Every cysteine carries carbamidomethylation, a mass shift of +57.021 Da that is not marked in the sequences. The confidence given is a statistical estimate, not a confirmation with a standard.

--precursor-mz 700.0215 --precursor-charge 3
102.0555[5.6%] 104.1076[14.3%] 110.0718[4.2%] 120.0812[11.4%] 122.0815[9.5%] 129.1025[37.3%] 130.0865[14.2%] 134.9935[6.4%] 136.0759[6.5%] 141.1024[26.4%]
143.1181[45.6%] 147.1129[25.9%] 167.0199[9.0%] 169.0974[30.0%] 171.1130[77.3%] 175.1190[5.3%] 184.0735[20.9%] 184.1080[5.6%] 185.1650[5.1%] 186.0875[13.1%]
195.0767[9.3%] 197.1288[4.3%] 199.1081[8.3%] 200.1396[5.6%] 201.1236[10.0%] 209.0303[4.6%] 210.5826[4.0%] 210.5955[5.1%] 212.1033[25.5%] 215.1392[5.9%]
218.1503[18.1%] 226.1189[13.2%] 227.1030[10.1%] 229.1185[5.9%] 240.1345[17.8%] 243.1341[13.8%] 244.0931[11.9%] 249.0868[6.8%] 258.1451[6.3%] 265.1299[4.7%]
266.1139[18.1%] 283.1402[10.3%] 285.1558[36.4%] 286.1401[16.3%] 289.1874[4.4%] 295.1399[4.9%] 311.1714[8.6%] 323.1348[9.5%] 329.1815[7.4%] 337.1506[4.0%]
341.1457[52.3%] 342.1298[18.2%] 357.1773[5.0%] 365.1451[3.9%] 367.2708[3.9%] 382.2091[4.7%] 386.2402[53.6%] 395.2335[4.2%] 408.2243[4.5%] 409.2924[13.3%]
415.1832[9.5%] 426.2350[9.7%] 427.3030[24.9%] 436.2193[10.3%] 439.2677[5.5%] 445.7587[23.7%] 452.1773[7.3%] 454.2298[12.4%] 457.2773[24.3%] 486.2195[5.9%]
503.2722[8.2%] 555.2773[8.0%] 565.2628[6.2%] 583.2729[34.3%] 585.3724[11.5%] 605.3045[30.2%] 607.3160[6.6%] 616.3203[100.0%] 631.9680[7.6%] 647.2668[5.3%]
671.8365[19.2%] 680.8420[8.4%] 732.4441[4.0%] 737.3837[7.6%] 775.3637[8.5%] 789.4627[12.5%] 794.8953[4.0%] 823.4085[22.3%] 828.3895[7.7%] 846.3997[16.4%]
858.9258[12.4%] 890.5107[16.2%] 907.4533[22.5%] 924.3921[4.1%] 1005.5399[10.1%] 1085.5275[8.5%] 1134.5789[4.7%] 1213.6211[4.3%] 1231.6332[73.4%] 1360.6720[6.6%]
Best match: VANPAGDLEPEDTGFKAPAAK, 99%
Modifications: none
Molecular formula: C92H144N24O32
Theoretical neutral mass: 2097.0378 Da
Precursor error: +2.3 ppm
Backbone bonds with an ion: 19 of 20
From protein: Rho GDP-dissociation inhibitor 3 (A0A1I8HRT4)
Neutral mass: 2097.043 Da
Residues whose order the peaks leave open: V1-A2
Peak identities:
mz,ion
102.0555,Imm-E
120.0812,Imm-F
129.1025,y1-H2O
130.0865,y1-NH3
141.1024,internal PA-CO
143.1181,a2
147.1129,y1
169.0974,internal PA
171.1130,b2
184.1080,internal NP-CO
186.0875,internal AN
199.1081,internal EP-CO
200.1396,y2-H2O
201.1236,y2-NH3
212.1033,internal NP
215.1392,internal LE-CO
218.1503,y2
226.1189,internal PAG
227.1030,internal EP
229.1185,internal DL
240.1345,internal APA
243.1341,internal LE
244.0931,internal AGD
283.1402,internal ANP
285.1558,b3
286.1401,internal GDL
289.1874,y3
311.1714,internal APAA
341.1457,internal PAGD
342.1298,internal PED
357.1773,internal AGDL
382.2091,b4
386.2402,y4
395.2335,y8^2+
415.1832,internal GDLE
436.2193,b5-NH3
445.7587,y9^2+
454.2298,internal PAGDL
457.2773,y5
503.2722,y10^2+
583.2729,internal PAGDLE
585.3724,y6
605.3045,y18^3+
607.3160,y12-H2O^2+
616.3203,y12^2+
647.2668,internal PEDTGF
671.8365,y13-H2O^2+
680.8420,y13^2+
732.4441,y7
737.3837,y14^2+
789.4627,y8
794.8953,y15^2+
823.4085,y16^2+
858.9258,y17^2+
890.5107,y9
907.4533,y18^2+
1005.5399,y10
1134.5789,y11
1213.6211,y12-H2O
1231.6332,y12
1360.6720,y13

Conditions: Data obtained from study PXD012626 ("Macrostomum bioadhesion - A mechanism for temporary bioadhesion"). Organism of origin: Macrostomum lignano. Recorded for this sample: strain: DV1. Digested with trypsin. Spectra from Q Exactive, fragmentation method HCD.